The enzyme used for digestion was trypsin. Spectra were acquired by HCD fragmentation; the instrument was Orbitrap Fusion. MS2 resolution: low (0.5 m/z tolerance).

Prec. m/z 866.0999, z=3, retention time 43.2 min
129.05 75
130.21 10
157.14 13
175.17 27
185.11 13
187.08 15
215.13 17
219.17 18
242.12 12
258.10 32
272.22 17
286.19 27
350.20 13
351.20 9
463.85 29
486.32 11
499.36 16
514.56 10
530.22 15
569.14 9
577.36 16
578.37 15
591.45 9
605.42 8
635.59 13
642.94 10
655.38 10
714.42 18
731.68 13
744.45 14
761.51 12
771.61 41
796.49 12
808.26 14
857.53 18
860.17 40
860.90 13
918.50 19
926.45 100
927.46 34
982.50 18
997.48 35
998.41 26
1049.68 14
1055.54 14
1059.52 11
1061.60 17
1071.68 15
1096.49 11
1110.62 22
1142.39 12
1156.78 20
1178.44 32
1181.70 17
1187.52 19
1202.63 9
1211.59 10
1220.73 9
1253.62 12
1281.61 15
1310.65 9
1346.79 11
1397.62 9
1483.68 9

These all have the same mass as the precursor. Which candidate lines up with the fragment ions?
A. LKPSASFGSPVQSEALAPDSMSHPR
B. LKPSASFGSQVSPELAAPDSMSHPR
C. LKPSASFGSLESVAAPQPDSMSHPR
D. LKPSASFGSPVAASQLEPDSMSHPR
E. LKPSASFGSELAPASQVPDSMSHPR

Candidate A.

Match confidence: 0.99
Assignments: y_8 (926.45) | p-H2O^3 (860.17) | y_9 (997.48) | y_8 M+1 (927.46) | y_23^2 (1178.44) | y_8^2 (463.85) | y_1 (175.17) | y_9 M+1 (998.41) | y_10 (1110.62) | y_6 (714.42) | b_9-H2O (857.53) | y_11 or b_12-H2O (1181.70) | y_2 (272.22) | y_9^2 (499.36) | b_11 (1071.68) | b_24^3 (808.26) | y_1-H2O (157.14) | b_2 (242.12) | b_24^2 (1211.59) | y_12 (1310.65) | y_13 (1397.62) | y_11^2 or b_12-H2O^2 (591.45) | b_24-H2O^2 (1202.63)